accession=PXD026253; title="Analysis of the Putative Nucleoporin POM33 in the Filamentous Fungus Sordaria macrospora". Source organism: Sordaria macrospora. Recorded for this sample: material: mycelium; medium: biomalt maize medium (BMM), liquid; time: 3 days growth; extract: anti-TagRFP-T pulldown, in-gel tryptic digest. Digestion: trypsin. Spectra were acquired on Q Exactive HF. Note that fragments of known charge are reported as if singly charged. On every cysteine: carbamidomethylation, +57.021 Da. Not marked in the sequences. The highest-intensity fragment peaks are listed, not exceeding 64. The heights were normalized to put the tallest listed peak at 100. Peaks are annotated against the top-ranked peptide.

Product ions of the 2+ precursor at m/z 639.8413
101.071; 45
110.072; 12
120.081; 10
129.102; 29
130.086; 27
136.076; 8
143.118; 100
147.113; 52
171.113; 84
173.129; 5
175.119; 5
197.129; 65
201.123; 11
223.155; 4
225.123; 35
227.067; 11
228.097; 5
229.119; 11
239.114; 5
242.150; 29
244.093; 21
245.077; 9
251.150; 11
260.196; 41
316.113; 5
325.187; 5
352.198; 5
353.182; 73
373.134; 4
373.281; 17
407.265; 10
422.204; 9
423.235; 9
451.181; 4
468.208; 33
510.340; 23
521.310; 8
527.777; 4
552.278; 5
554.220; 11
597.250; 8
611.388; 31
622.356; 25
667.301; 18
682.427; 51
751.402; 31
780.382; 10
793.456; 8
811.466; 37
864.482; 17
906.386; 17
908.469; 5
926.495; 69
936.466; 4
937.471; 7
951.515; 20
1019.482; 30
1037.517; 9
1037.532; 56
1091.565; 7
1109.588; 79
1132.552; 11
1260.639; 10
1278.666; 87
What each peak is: 147.113 y1 +K, 260.196 y2 +L, 373.281 y3 +I, 510.340 y4 +H, 611.388 y5 +T, 682.427 y6 +A, 811.466 y7 +E, 926.495 y8 +D, 527.777 y9++ +Q, 225.123 b2 +[-17.0265]-QL, 353.182 b3 +Q, 468.208 b4 +D, 597.250 b5 +E, 906.386 b8 +ATH, 1019.482 b9 +I, 1132.552 b10 +L, 129.102 y1-H2O, 130.086 y1-NH3, 793.456 y7-H2O, 1037.532 y9-NH3, 451.181 b4-NH3, 197.129 a2, 325.187 a3, 1278.666 parent, 223.155 int. HI-CO, 227.067 int. DE-H2O, 239.114 int. TH, 242.150 int. LQ, 244.093 int. QD, 245.077 int. DE, 251.150 int. HI, 316.113 int. DEA, 352.198 int. THI, 373.134 int. QDE, 423.235 int. ATHI, 101.071 immonium Q, 110.072 immonium H
Peptide call: [-17.0265]-QLQDEATHILK
Confidence in the match: good
Modified residues: cyclisation to pyroglutamate on the N-terminus | Calculated mass: 1277.6616 Da | Matched intensity: 65% | Bond coverage: 9 of 10 | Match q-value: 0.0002 | From protein: K Homology domain-containing protein (SMACR_06322, A0A8S9A2Y0) | Location: 768-778 | Protein's organism: Sordaria macrospora | Precursor neutral mass: 1277.668 Da